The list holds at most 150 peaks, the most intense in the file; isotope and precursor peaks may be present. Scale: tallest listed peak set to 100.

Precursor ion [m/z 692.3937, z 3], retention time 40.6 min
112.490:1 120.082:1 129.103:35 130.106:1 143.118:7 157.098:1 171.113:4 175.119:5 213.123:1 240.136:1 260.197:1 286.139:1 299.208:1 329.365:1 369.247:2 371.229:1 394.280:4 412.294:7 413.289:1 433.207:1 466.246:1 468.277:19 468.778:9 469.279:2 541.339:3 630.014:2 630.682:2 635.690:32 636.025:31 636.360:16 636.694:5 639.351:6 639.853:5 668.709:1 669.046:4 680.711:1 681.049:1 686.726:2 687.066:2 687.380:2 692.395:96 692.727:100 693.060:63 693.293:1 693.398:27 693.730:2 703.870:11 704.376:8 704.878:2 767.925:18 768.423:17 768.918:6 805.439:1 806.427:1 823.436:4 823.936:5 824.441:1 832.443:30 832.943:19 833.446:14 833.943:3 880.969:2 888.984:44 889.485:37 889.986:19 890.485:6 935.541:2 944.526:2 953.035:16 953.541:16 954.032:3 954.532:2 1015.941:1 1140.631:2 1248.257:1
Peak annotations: {"175.119": "y1 +R", "466.246": "y3 +YQ", "935.541": "y7", "468.277": "y7(2+)", "639.351": "y10(2+) +VQD", "703.870": "y11(2+) +E", "767.925": "y12(2+) +K", "832.443": "y13(2+) +E", "888.984": "y14(2+) +L", "953.035": "y15(2+) +K", "635.690": "y15(3+)", "171.113": "b2 +AV", "299.208": "b3 +K", "412.294": "b4 +L", "541.339": "b5 +E", "1140.631": "b10", "805.439": "y6-17", "823.436": "y13-18(2+)", "823.936": "y13-17(2+)", "944.526": "y15-17(2+)", "394.280": "b4-18", "143.118": "a2", "686.726": "precursor-17(3+)", "692.395": "precursor(3+)", "371.229": "int KLE", "468.778": "y7(2+) M+1", "469.279": "y7(2+) M+2", "636.025": "y15(3+) M+1", "636.360": "y15(3+) M+2", "636.694": "y15(3+) M+3", "639.853": "y10(2+) M+1", "687.066": "precursor-17(3+) M+1", "692.727": "precursor(3+) M+1", "693.060": "precursor(3+) M+2", "693.398": "precursor(3+) M+3", "704.376": "y11(2+) M+1", "704.878": "y11(2+) M+2", "768.423": "y12(2+) M+1", "768.918": "y12(2+) M+2", "824.441": "y13-17(2+) M+1", "832.943": "y13(2+) M+1", "833.446": "y13(2+) M+2", "833.943": "y13(2+) M+3", "889.485": "y14(2+) M+1", "889.986": "y14(2+) M+2", "890.485": "y14(2+) M+3", "953.541": "y15(2+) M+1"}
First choice: AVKLEKEVQDLTVRYQR (high)
Elemental formula: C91H155N27O28; Calculated mass: 2074.1535 Da; Error: +2.8 ppm; Matched intensity: 91%; Cleavages seen: 9 of 16; Source protein: GrpE protein homolog 2, mitochondrial (GRPEL2, Q8TAA5); Organism: Homo sapiens; Order taken from the database: A1-V2, V8-D10, L11-R14, Y15-Q16

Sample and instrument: Sample: Homo sapiens. The peptides come from proteins digested with trypsin. Peptide fragmentation: HCD.